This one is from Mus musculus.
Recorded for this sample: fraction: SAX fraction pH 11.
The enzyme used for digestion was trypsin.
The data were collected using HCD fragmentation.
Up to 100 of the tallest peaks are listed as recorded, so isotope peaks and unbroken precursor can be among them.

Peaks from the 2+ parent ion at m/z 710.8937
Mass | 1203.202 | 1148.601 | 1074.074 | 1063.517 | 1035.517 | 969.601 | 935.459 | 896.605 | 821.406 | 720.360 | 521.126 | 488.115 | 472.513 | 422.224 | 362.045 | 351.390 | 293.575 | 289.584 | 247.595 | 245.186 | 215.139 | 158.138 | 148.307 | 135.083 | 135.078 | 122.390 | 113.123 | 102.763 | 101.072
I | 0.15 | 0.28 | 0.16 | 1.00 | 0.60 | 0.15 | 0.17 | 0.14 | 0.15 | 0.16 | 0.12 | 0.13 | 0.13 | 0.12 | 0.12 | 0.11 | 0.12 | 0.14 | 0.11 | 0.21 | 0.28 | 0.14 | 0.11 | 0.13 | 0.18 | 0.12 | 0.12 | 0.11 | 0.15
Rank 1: ELSRSFTNQIIL
Match confidence: good
Formula: C63H105N17O20 | Monoisotopic mass: 1419.7722 Da | Matched intensity: 46% | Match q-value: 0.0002 | Species: Mus musculus | Precursor neutral mass: 1419.773 Da | Residues the ladder does not order: E1-F6, T7-N8
Marked peaks:
245.186,y2+
720.360,b6+
935.459,b8+
1063.517,b9+
215.139,a2+
1035.517,a9+
101.072,imm(Q)